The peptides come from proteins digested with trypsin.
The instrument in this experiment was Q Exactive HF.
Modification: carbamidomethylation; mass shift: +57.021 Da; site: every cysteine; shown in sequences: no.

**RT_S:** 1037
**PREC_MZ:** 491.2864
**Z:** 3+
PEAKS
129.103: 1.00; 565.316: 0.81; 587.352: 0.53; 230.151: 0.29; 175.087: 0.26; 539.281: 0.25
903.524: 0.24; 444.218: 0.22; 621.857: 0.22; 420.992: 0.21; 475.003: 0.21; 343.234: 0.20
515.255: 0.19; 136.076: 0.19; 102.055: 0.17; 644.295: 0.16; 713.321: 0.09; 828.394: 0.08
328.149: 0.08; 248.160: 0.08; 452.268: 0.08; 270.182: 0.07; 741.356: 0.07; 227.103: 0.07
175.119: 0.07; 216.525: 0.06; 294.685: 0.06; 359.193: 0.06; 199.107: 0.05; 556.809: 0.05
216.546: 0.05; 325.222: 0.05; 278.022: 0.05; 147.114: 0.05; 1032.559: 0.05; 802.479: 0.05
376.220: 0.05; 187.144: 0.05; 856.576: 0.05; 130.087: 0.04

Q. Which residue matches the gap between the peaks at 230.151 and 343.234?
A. The gap amounts to 113.083; the matching residue is leucine or isoleucine (L/I) at residue mass 113.084.

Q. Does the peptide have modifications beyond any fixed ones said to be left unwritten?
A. No, there is none to report.

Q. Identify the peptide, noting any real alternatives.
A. TKLPETSKPTLTR (confidence 0.99)

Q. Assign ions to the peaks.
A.
102.055: imm. E
175.119: y1
230.151: b2
325.222: b3-H2O
328.149: int(PET)
343.234: b3
452.268: y8(2+)
556.809: y10-NH3(2+)
565.316: y10(2+)
587.352: y5
621.857: y11(2+)
802.479: y7
903.524: y8
1032.559: y9

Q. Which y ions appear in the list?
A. y1, y5, y7, y8, y9, y10 and y11.

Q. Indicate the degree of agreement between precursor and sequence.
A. Calc. m/z 491.2875, error -2.2 ppm.